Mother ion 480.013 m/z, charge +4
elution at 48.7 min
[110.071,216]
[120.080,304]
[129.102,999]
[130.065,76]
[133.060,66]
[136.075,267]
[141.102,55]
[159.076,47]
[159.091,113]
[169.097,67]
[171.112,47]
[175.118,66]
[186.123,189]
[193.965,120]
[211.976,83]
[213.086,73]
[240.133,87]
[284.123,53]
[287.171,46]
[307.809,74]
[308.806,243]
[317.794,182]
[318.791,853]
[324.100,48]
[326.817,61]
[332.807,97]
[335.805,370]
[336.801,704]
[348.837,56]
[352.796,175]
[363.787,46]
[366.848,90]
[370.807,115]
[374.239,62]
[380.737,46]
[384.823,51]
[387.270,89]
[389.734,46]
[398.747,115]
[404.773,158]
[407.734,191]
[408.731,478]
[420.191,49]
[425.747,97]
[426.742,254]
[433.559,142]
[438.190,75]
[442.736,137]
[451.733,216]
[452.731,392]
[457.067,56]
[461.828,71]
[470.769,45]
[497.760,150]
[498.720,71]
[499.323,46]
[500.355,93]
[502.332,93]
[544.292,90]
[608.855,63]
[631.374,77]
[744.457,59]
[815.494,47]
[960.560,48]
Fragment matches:
y1: 133.060
b2-NH3: 169.097
b2: 186.123
b3: 287.171
y3: 374.239
y4: 502.332
y15^3: 544.292
y11^2: 608.855
y5: 631.374
y6: 744.457
y7: 815.494
Best hit: GKTPDAMKAAMALEKKLN
Certainty: probable, 90%
Modified residues: none
Formula: C82H145N23O25S2
Matched intensity: 9%
Bonds covered: 9 of 17
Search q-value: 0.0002
Taxon: Homo sapiens
Measured neutral mass: 1916.023 Da
Order not shown by the fragments: G1-K2, P4-M7, K8-M11, K16-L17

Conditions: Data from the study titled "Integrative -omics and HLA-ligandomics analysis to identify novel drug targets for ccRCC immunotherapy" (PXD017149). The material is from Homo sapiens. Sample conditions: material: tumor tissue; clinical group: clear cell renal cell carcinoma; extract: HLA class II peptides (Tü39 and L243 immunoprecipitation). No protease step here; the peptides were measured undigested. Mass spectrometer: LTQ Orbitrap. Fragmentation method: HCD.